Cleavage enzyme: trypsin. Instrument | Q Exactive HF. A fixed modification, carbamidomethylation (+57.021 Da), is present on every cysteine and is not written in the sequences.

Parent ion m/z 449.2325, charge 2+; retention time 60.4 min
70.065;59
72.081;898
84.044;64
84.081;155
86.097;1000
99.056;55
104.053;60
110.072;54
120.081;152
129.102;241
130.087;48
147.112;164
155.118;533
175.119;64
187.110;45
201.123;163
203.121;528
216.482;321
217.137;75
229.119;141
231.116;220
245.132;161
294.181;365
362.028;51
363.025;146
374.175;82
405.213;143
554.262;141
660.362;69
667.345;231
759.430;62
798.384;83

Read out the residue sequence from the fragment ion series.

The precursor at m/z 449.2325 with charge 2+ has a neutral mass of 896.450 Da.

Stepping through the y ions from the C-terminus, beginning from water plus a proton (19.018):
y1 147.112: +128.094 = K
y2 294.181: +147.069 = F
y4 554.262: +260.081 = a gap that could be E + M
y5 667.345: +113.083 = L/I
y6 798.384: +131.039 = M
From the final y ion to the whole peptide (MH+): 99.07 = V

Combined: VML(260.081 Da)FK. These steps give only the mass of each gap. L is written for L/I.

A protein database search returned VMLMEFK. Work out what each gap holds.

ME accounts for the 260.081 gap (calc. 260.083).
Whole peptide: calculated 896.450 Da, measured 896.450.

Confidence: confident
Fragment annotation:
* 72.081 = Imm-V
* 84.044 = Imm-E-H2O
* 84.081 = Imm-K-NH3
* 86.097 = Imm-L/I
* 104.053 = Imm-M
* 120.081 = Imm-F
* 129.102 = y1-H2O
* 130.087 = y1-NH3
* 147.112 = y1
* 203.121 = a2
* 217.137 = internal ML-CO
* 231.116 = b2
* 245.132 = internal ML
* 294.181 = y2
* 374.175 = internal LME
* 405.213 = y3-H2O
* 554.262 = y4
* 667.345 = y5
* 798.384 = y6